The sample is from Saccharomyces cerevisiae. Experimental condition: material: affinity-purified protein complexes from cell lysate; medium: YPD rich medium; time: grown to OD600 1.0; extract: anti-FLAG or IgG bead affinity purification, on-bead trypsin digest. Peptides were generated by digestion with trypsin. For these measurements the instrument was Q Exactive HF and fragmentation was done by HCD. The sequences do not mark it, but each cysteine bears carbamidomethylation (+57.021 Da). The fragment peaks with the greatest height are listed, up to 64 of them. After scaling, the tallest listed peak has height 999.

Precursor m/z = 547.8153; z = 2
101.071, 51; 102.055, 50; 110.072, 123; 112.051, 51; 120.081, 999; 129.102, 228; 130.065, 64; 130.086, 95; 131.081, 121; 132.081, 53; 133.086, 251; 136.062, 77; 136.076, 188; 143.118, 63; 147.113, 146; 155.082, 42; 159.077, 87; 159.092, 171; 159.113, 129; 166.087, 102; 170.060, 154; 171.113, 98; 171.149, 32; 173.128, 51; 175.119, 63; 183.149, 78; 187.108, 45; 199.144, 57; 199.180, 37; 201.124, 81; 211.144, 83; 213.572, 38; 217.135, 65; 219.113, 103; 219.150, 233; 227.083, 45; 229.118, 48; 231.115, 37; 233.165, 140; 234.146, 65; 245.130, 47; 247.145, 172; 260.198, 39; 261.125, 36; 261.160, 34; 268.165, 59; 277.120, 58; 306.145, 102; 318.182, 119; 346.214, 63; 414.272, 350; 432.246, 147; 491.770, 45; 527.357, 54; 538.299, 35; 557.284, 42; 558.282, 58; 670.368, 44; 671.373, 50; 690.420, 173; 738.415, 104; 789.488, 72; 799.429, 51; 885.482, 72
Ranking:
- SAFVYLPGLK (0.99)
Modified residues: none
Theoretical neutral mass: 1093.6172 Da
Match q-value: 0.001
From protein: Malate dehydrogenase, peroxisomal (MDH3, P32419)
Location: 263-272
Organism: Saccharomyces cerevisiae
Peptide ends: one end was not made by the enzyme
Peaks accounted for: 147.113 y1+ | 260.198 y2+ | 414.272 y4+ | 527.357 y5+ | 690.420 y6+ | 789.488 y7+ | 159.077 b2+ | 306.145 b3+ | 129.102 y1-H2O+ | 130.086 y1-NH3+ | 131.081 a2+ | 268.165 int(LPG) | 318.182 int(AFV) | 120.081 Imm-F | 136.076 Imm-Y